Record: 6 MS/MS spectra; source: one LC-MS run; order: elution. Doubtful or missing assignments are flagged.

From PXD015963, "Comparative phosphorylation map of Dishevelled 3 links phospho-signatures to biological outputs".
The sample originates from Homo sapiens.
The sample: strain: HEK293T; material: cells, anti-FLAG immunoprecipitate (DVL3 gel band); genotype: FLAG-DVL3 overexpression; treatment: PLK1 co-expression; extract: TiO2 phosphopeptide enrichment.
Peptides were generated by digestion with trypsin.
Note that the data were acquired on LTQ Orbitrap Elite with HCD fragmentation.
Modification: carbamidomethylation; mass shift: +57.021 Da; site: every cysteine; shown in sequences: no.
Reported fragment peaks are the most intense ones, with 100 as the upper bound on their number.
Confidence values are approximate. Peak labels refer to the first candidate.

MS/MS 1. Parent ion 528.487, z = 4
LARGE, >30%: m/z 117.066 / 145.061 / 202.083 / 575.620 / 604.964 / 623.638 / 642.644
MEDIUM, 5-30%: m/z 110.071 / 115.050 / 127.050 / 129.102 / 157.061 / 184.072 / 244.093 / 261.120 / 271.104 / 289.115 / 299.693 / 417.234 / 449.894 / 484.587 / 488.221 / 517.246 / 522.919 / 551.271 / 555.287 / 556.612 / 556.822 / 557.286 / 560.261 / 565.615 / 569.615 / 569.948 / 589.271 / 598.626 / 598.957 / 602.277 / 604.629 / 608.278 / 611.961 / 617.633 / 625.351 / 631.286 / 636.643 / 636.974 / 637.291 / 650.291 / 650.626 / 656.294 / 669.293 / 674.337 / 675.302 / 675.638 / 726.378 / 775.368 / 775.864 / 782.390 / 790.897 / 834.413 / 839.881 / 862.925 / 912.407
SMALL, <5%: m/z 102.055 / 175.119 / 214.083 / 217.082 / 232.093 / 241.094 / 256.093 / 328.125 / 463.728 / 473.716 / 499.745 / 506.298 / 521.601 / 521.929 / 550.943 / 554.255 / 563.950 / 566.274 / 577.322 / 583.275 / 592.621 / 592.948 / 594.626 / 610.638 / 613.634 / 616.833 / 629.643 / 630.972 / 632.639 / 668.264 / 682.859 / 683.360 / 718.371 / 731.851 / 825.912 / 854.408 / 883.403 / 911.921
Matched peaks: 145.061 [b2], 117.066 [a2], 202.083 [b3], 608.278 [y16+++], 637.291 [y17+++], 656.294 [y18+++], 589.271 [y15+++], 675.638 [y19+++ isotope], 184.072 [b3-H2O], 625.351 [y11-H3PO4++], 299.693 [y5++], 726.378 [y13-H3PO4++], 674.337 [y11++], 110.071 [imm(H)], 675.302 [y19+++], 775.864 [y13++ isotope], 775.368 [y13++], 790.897 [y14-H3PO4++], 862.925 [y16-H3PO4++], 517.246 [y13+++], 556.822 [y10-H3PO4++], 560.261 [y14+++], 289.115 [b4], 839.881 [y14++], 115.050 [internal-GG], 261.120 [a4], 555.287 [y9++], 449.894 [y11+++], 271.104 [b4-H2O], 127.050 [b2-H2O], 102.055 [imm(E)], 731.851 [y12++], 683.360 [y12-H3PO4++ isotope], 911.921 [y16++], 682.859 [y12-H3PO4++], 883.403 [y15++], 217.082 [internal-SE], 328.125 [b5-H2O], 232.093 [internal-SGS], 214.083 [internal-SGS-H2O], 175.119 [y1], 506.298 [y9-H3PO4++]
Ranking:
1) SGGSGSESDHTTRSS[Phospho]LRGPR, 45%
2) SGGSGSESDHTTRS[Phospho]SLRGPR, 25%
3) SGGSGSESDHTT[Phospho]RSSLRGPR, 25%
Too few site-determining ions to place the modification firmly.

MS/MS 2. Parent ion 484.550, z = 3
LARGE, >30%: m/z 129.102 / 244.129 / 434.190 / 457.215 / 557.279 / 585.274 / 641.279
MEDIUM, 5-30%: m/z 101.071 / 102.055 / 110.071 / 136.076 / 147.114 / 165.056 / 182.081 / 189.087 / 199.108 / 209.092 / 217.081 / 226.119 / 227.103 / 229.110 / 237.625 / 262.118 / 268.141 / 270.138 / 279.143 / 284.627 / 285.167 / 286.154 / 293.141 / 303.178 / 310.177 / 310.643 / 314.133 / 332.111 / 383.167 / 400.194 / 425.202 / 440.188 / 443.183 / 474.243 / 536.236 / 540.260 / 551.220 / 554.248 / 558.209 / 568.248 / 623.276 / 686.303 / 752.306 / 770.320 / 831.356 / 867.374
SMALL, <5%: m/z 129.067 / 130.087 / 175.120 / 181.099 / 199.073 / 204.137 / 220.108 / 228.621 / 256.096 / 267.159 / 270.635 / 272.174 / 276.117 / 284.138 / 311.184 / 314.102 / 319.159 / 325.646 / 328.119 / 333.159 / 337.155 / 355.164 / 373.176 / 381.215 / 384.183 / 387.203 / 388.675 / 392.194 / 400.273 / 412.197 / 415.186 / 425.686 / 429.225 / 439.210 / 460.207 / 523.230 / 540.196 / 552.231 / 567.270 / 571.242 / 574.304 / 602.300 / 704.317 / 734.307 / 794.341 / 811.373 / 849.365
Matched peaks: -
Ranking: no confident match

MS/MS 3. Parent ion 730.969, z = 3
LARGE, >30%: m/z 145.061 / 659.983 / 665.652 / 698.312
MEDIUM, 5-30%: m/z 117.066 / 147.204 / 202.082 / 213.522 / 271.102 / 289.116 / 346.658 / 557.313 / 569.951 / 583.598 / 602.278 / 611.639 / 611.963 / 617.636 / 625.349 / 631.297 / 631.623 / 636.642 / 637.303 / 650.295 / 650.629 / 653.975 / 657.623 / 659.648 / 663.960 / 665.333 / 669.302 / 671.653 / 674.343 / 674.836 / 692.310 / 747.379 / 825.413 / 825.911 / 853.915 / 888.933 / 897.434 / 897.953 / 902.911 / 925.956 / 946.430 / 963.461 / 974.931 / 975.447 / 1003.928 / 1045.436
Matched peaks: 698.312 [parent-H3PO4+++], 145.061 [b2], 202.082 [b3], 625.349 [y11-H3PO4++], 674.343 [y11++], 117.066 [a2], 902.911 [y16-H3PO4++], 946.430 [y17-H3PO4++], 289.116 [b4], 974.931 [y18-H3PO4++], 271.102 [b4-H2O], 665.333 [y11-H2O++], 747.379 [y6-H2O]
Ranking:
1) SGGSGS[Phospho]ESDHTTRSS[Phospho]LRGPR, 10%
2) SGGSGSES[Phospho]DHTTRSS[Phospho]LRGPR, 10%
3) SGGSGS[Phospho]ESDHTTRS[Phospho]SLRGPR, 10%
4) SGGSGSES[Phospho]DHTTRS[Phospho]SLRGPR, 10%
Too few site-determining ions to place the modification firmly.

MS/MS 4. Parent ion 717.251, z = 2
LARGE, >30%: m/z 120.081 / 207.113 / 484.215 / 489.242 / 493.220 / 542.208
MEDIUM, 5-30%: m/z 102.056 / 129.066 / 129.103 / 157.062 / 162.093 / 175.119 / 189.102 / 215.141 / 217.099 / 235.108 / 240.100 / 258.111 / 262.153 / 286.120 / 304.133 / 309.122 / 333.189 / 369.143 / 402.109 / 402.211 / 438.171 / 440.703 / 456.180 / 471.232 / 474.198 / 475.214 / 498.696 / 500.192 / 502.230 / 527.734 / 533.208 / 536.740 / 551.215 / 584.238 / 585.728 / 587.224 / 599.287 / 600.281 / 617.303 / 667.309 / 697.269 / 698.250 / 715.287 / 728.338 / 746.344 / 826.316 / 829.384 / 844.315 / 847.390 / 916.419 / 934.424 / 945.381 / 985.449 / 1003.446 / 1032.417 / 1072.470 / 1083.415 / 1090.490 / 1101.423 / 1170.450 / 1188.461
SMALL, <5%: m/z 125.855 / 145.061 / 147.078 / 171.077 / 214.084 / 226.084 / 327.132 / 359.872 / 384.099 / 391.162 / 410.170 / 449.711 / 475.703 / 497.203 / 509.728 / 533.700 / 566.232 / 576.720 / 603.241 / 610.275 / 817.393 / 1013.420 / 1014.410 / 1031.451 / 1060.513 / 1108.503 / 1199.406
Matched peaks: 120.081 [imm(F)], 489.242 [y5-H3PO4], 207.113 [a2], 746.344 [y7-H3PO4], 617.303 [y6-H3PO4], 847.390 [y8-H3PO4], 235.108 [b2], 934.424 [y9-H3PO4], 844.315 [y7], 1101.423 [y10-H3PO4], 175.119 [y1], 333.189 [y3], 402.211 [y4-H3PO4], 698.250 [y6-NH3], 258.111 [internal-EQ], 1188.461 [y11-H3PO4], 945.381 [y8], 587.224 [y5], 715.287 [y6], 262.153 [y2], 697.269 [y6-H2O], 551.215 [y10-H3PO4++], 1032.417 [y9], 826.316 [y7-H2O], 102.056 [imm(E)], 500.192 [y4], 402.109 [b3], 217.099 [b2-H2O], 304.133 [b3-H3PO4], 240.100 [internal-EQ-H2O], 384.099 [b3-H2O], 391.162 [b4-H3PO4], 1014.410 [y9-H2O], 1199.406 [y10]
Ranking:
1) FSS[Phospho]STEQSS[Phospho]ASR, 95%

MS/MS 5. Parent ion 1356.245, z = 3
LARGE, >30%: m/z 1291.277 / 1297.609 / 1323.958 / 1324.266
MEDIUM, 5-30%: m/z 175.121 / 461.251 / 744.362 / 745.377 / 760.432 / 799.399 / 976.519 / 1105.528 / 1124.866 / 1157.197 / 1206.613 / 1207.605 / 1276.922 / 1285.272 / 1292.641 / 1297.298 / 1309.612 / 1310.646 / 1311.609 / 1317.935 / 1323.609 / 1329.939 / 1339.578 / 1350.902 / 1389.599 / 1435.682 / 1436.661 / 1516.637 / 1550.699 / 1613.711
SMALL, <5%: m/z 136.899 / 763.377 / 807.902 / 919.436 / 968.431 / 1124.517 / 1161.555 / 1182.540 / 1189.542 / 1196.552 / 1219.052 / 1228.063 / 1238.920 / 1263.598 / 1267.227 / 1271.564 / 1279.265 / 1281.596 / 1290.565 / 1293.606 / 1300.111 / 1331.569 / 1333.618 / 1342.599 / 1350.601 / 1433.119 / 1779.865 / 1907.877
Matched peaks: 760.432 [y7], 744.362 [b8], 1435.682 [y13], 175.121 [y1], 461.251 [y4], 976.519 [y9], 1389.599 [b13], 1323.609 [parent-H3PO4+++], 1550.699 [y14], 1206.613 [y11], 1105.528 [y10], 1339.578 [y25++], 1290.565 [y25-H3PO4++], 763.377 [b15-H3PO4++], 1350.601 [parent-NH3+++]
Ranking:
1) TGGIGDSRPPS[Phospho]FHPHAGGGS[Phospho]QENLDNDTETDSLVSAQR, 70%
2) T[Phospho]GGIGDSRPPSFHPHAGGGS[Phospho]QENLDNDTETDSLVSAQR, 10%
3) TGGIGDS[Phospho]RPPSFHPHAGGGS[Phospho]QENLDNDTETDSLVSAQR, 5%
Too few site-determining ions to place the modification firmly.

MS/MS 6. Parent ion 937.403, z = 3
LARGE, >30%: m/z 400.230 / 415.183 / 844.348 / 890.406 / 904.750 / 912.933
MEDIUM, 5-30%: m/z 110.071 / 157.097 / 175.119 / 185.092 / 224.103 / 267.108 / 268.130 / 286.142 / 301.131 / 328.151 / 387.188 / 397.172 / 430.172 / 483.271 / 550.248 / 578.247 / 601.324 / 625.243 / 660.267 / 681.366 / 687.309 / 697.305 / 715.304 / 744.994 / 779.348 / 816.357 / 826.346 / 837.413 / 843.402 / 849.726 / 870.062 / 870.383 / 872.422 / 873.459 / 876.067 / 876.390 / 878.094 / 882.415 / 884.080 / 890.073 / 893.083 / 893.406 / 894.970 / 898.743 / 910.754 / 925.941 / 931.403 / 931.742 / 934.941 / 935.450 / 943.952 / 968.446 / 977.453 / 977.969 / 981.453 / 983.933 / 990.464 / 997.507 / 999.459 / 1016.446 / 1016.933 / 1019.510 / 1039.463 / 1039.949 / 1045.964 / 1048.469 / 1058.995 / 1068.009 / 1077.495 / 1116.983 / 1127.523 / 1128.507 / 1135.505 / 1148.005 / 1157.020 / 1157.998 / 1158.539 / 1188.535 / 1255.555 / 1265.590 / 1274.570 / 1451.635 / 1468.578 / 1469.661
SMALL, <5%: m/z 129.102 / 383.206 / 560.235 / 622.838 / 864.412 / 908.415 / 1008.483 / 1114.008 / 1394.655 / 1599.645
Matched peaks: 400.230 [y3], 844.348 [b7], 904.750 [parent-H3PO4+++], 415.183 [b4], 983.933 [y15++], 715.304 [b6], 935.450 [y7], 175.119 [y1], 157.097 [a2], 934.941 [y15-H3PO4++], 687.309 [a6], 397.172 [b4-H2O], 1157.020 [b19-H3PO4++], 430.172 [internal-EYH], 1039.949 [y16-NH3++], 550.248 [a5], 110.071 [imm(H)], 185.092 [b2], 267.108 [internal-HE], 578.247 [b5], 816.357 [a7], 931.742 [parent-NH3+++], 1039.463 [y16-H2O++], 999.459 [y16-H3PO4++], 1116.983 [y17++], 301.131 [internal-YH], 779.348 [y6], 826.346 [b7-H2O], 286.142 [b3], 483.271 [y4-H3PO4], 268.130 [b3-H2O], 1016.446 [b16++], 681.366 [y6-H3PO4], 1468.578 [b12], 1068.009 [y17-H3PO4++], 328.151 [internal-PTE], 625.243 [internal-PVY[Phospho]AN], 1048.469 [y16++], 387.188 [a4], 931.403 [parent-H2O+++], 560.235 [b5-H2O], 622.838 [y10-H3PO4++], 383.206 [y3-NH3]
Ranking:
1) SPTEYHEPVY[Phospho]ANPFYRPTT[Phospho]PQR, 85%
2) SPTEYHEPVYANPFY[Phospho]RPTT[Phospho]PQR, 10%
Too few site-determining ions to place the modification firmly.